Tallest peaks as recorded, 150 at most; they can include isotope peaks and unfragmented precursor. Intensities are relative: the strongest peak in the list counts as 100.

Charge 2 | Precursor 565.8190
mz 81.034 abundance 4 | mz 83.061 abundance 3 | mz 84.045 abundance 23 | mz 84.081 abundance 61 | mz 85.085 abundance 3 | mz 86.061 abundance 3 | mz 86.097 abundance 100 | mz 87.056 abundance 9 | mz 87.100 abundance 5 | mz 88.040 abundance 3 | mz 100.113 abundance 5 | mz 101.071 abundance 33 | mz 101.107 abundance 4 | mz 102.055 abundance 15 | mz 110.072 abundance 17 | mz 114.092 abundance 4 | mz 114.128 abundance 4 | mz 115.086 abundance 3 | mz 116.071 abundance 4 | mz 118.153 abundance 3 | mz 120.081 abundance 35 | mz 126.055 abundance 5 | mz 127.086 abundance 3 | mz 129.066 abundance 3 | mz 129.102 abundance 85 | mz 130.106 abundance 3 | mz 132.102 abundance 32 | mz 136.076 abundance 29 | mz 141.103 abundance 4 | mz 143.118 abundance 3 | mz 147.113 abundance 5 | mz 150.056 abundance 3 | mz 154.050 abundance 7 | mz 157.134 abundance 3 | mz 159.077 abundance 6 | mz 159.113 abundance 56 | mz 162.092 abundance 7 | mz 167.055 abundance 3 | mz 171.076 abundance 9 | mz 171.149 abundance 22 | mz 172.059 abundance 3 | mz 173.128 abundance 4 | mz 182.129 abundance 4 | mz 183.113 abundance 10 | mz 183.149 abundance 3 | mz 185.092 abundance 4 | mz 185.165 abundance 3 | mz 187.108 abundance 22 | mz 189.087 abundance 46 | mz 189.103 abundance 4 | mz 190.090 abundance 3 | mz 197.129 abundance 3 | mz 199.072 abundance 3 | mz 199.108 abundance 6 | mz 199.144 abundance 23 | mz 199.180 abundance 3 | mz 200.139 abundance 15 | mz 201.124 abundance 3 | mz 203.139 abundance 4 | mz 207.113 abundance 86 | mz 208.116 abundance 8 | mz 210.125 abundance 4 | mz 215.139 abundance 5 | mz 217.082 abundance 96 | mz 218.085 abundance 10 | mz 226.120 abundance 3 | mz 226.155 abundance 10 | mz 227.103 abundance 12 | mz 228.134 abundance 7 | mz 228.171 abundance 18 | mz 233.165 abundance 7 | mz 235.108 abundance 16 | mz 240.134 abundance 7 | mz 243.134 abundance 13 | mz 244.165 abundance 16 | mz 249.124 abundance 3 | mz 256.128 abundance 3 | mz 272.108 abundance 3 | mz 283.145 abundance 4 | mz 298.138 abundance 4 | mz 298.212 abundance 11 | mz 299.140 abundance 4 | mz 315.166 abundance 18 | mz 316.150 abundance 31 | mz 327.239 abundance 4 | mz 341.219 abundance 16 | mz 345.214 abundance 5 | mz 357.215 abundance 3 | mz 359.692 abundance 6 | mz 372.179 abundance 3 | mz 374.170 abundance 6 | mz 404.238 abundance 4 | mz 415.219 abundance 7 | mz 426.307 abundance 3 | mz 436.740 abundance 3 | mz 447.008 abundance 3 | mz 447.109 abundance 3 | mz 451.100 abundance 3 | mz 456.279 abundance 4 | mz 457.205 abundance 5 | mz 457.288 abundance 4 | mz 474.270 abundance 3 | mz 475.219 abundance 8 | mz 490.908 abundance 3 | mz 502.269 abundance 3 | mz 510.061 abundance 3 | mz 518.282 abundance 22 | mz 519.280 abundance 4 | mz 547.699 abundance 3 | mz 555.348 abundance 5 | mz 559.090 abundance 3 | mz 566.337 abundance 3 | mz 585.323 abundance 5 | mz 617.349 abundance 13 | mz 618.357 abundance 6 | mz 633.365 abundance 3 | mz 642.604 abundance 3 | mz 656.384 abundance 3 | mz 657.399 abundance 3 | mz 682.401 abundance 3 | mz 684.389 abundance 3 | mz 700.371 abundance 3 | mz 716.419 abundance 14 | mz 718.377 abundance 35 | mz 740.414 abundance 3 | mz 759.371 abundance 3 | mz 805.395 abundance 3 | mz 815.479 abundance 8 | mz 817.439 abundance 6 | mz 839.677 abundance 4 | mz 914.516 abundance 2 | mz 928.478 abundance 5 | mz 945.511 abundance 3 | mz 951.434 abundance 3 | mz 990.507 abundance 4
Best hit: SEVVVVKEEL
How sure: almost certain
Calculated monoisotopic mass: 1129.6231 Da; Share of listed intensity explained: 37%; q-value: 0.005; Taxon: Homo sapiens; Residues the ladder does not order: S1-E2, K7-E9
Interpreted peaks:
84.045	Imm-E-H2O
84.081	Imm-K-NH3
85.085	Imm-K-NH3 isotope
86.097	Imm-L/I
87.100	Imm-L/I isotope
101.107	Imm-K
102.055	Imm-E
114.092	y1-H2O
132.102	y1
189.087	a2
190.090	a2 isotope
199.072	b2-H2O
217.082	b2
218.085	b2 isotope
243.134	y2-H2O
298.138	b3-H2O
298.212	int. VVV
316.150	b3
327.239	int. VVK
357.215	int. VKE
372.179	y3-H2O
415.219	b4
426.307	int. VVVK
456.279	int. VVKE
518.282	y4
519.280	y4 isotope
617.349	y5
618.357	y5 isotope
716.419	y6

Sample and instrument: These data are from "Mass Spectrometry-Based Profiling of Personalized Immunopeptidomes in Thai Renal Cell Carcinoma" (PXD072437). Source organism: Homo sapiens. Sample conditions: material: kidney tumour tissue; clinical group: renal cell carcinoma; extract: HLA class I immunopeptides (W6/32 immunoprecipitation); fraction: 2. Enzyme: none (no digestion step). Spectrometer: Q Exactive HF.